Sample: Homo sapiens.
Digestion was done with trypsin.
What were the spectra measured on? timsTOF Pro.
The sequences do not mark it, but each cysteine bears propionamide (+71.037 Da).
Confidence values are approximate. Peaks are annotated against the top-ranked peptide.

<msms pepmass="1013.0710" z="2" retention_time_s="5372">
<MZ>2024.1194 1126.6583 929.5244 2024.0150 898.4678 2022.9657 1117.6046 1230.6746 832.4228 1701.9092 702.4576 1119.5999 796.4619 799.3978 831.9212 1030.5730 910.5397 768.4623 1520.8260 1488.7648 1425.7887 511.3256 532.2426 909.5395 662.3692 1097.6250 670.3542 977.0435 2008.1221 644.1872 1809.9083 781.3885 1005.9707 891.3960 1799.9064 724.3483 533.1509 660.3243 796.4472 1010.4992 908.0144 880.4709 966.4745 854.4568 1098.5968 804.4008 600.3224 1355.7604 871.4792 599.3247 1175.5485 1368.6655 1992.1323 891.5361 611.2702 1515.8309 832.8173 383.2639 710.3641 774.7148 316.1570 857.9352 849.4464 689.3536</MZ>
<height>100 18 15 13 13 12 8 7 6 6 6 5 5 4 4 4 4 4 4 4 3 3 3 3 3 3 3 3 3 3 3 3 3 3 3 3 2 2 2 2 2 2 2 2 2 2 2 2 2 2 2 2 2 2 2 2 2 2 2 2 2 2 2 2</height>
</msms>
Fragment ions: 662.3692 -> y5 | 929.5244 -> y8 | 1030.5730 -> y9 | 1117.6046 -> y10 | 1230.6746 -> y11 | 383.2639 -> b4 | 511.3256 -> b5 | 891.5361 -> b9-NH3
Suggested sequence: LVIGQNGILSTPAVSCIIR
Certainty: fairly confident
Competing matches: none
Mods: only the fixed ones
Monoisotopic mass: 2024.1452 Da
Explained intensity: 13%
Cleavages seen: 7 of 18
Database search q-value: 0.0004
From protein: Phosphoglucomutase-1 (PGM1, P36871)
Taxon: Homo sapiens
Measured neutral mass: 2024.127 Da
Residues whose order the peaks leave open: L1-G4, N6-I8, P12-V14, S15-R19